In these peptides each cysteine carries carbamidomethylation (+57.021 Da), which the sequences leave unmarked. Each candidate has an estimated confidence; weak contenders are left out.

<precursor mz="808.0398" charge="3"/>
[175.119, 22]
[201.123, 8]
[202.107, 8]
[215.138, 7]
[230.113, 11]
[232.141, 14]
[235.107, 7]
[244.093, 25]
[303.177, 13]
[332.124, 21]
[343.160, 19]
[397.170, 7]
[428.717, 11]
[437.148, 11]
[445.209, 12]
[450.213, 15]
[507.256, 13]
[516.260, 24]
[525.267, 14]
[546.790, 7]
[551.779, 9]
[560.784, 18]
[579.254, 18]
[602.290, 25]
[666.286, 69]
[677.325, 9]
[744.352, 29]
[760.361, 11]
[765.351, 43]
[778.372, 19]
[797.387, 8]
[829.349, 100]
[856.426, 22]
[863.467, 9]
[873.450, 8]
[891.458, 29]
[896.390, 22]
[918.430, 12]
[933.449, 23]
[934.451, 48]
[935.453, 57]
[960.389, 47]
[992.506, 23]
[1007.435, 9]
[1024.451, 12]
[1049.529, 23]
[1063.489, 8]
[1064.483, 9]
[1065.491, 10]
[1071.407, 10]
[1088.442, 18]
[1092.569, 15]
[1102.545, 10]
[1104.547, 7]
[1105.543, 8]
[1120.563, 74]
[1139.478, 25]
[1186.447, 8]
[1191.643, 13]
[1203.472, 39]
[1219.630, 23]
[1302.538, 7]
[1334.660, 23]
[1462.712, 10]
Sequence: EYRDLTLTGAVDQMYSEM[+15.9949]AGR (almost certain)
Monoisotopic mass: 2421.0941 Da | From protein: Ribosomal protein L18 (Esi_0321_0011, D8LL36)
Matched peaks:
175.119	y1
232.141	y2
303.177	y3
450.213	y4
579.254	y5
666.286	y6
829.349	y7
960.389	y8
1088.442	y9
1203.472	y10
1302.538	y11
1065.491	y19^2
677.325	b5
778.372	b6
891.458	b7
992.506	b8
1049.529	b9
525.267	b9^2
1120.563	b10
560.784	b10^2
1219.630	b11
1334.660	b12
1462.712	b13
797.387	b14^2
602.290	y6-64
765.351	y7-64
896.390	y8-64
1024.451	y9-64
1139.478	y10-64
1186.447	y10-17
760.361	b6-18
873.450	b7-18
516.260	b9-18^2
1102.545	b10-18
551.779	b10-18^2
863.467	a7
1092.569	a10
1191.643	a11
215.138	int(LT)
230.113	int(TGA)
244.093	int(DQ)
343.160	int(VDQ)

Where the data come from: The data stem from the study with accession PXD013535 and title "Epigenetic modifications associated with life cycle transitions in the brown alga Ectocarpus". The origin of the sample is Ectocarpus siliculosus. Recorded for this sample: strain: Ec32; material: histones from isolated nuclei; extract: acid-extracted histones, SDS-PAGE gel band, protease digest. Peptides were produced with trypsin as the protease. The instrument was Q Exactive HF-X, and the fragmentation method was HCD.